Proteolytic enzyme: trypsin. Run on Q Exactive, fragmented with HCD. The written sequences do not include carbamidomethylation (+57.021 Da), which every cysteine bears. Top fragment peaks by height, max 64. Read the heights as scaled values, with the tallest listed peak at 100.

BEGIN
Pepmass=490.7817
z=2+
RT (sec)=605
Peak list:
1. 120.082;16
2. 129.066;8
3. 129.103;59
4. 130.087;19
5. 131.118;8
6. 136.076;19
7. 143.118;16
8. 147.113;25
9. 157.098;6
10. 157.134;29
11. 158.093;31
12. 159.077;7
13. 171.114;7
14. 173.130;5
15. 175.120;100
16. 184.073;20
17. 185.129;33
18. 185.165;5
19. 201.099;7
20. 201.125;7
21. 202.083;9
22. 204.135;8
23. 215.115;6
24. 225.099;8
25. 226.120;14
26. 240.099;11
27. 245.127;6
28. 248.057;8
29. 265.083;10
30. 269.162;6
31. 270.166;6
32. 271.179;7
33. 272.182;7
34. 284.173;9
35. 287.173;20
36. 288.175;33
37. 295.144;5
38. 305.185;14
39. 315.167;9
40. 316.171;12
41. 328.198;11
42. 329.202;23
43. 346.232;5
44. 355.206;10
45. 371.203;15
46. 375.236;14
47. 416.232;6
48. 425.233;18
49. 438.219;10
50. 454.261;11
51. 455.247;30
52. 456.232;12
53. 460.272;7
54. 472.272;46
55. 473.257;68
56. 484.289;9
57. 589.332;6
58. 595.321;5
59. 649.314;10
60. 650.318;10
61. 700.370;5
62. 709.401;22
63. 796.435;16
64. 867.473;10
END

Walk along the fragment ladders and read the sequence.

The precursor sits at m/z 490.7817 with charge 2+, so the neutral mass is 979.549 Da.

From a start of water plus a proton (19.018), the y ions read from the C-terminal end:
y1 147.113: +128.095 = K
y2 284.173: +137.060 = H
y3 371.203: +87.030 = S
y4 484.289: +113.086 = L/I
y6 709.401: +225.112 = a mass that would fit P + Q
y7 796.435: +87.034 = S
y8 867.473: +71.038 = A
How far from the last y ion to MH+? 113.08 = L/I

These singly charged ions give only part of the sequence: LAS(225.112 Da)LSHK. Leu and Ile weigh the same, so both are written L.

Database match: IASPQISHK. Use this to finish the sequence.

225.112: PQ, 225.111 by calculation
Total: 979.545 Da calculated, 979.549 Da from the precursor.

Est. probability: 99%
Annotation:
y1-H2O	129.103
y1-NH3	130.087
y1	147.113
a2	157.134
b2	185.129
y2	284.173
y6++	355.206
y3	371.203
y8-H2O++	425.233
y4	484.289
y5-NH3	595.321
y6	709.401
y7	796.435
y8	867.473